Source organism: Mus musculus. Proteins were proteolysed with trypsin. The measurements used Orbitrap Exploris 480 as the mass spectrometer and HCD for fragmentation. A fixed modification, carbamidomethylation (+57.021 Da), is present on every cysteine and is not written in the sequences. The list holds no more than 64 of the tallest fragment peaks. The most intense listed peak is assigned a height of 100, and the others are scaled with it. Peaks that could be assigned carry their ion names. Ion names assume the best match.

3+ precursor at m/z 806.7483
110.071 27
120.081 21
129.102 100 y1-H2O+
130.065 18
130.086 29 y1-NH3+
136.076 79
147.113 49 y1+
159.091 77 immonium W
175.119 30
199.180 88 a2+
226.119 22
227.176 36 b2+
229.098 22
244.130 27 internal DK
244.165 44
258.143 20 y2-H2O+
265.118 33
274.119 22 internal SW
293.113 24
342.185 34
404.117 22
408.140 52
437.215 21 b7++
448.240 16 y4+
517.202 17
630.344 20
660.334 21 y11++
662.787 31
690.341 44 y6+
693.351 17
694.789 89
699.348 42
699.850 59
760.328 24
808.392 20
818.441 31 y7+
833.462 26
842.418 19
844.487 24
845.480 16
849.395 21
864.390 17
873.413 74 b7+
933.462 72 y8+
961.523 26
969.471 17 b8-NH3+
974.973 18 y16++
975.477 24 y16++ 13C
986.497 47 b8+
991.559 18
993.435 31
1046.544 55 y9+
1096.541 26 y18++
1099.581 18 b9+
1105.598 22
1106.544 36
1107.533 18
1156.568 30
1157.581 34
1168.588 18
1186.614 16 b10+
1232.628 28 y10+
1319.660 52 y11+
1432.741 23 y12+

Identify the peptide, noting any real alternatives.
{"ILDKCNEIISWLDKNQTAEK": "very strong, 99%"}

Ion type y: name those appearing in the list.
y1, y4, y6, y7, y8, y9, y10, y11, y12, y16 and y18.

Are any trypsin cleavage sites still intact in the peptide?
Number missed: 2, directly after K4 and K14.

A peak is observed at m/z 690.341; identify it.
The peak at m/z 690.341 is y6+: the last 6 residues (NQTAEK), charge 1+.